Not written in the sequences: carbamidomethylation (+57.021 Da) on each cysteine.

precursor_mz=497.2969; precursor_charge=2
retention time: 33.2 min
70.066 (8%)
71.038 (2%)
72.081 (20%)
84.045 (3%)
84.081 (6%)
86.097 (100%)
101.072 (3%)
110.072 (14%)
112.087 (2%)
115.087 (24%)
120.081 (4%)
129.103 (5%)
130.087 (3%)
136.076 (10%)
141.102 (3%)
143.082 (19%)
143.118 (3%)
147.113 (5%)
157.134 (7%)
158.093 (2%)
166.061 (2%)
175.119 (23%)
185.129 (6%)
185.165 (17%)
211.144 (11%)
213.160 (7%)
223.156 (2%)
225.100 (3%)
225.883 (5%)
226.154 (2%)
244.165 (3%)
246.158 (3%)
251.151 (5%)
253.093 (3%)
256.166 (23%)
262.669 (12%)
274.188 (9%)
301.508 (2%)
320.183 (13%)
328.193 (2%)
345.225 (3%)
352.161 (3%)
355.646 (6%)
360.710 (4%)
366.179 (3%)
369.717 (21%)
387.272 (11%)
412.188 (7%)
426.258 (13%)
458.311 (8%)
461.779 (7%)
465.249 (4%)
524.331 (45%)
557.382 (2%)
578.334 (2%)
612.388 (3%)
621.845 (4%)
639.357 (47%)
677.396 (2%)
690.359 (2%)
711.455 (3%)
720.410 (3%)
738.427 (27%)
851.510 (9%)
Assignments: 72.081 -> V immonium | 86.097 -> L/I immonium | 110.072 -> H immonium | 112.087 -> R-17 immonium | 115.087 -> a(2) | 143.082 -> b(2) | 157.134 -> internal AL-28 | 158.093 -> y(1)-17 | 175.119 -> y(1) | 185.129 -> internal AL | 185.165 -> internal LV-28 | 213.160 -> internal LV | 223.156 -> internal HL-28 | 225.100 -> internal DH-28 | 251.151 -> internal HL | 253.093 -> internal DH | 256.166 -> b(3) | 262.669 -> y(4)^2 | 274.188 -> y(2) | 320.183 -> y(5)^2 | 352.161 -> internal VDH | 360.710 -> b(7)^2 | 366.179 -> internal DHL | 369.717 -> y(6)^2 | 387.272 -> y(3) | 426.258 -> y(7)^2 | 461.779 -> y(8)^2 | 465.249 -> internal LVDH | 524.331 -> y(4) | 639.357 -> y(5) | 720.410 -> b(7) | 738.427 -> y(6) | 851.510 -> y(7)
Hits:
#1 AALVDHLVR: very strong
Theoretical neutral mass: 992.5767 Da | Mass error: +2.5 ppm | Backbone bonds with an ion: 8 of 8 | Species: Streptomyces peucetius | Neutral mass: 992.579 Da | Order not shown by the fragments: none

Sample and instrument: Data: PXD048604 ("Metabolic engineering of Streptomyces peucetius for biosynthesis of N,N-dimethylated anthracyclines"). The sample analysed here came from Streptomyces peucetius subsp. caesius. Proteins were cut into peptides with trypsin. How were the spectra acquired? On Q Exactive HF, using HCD.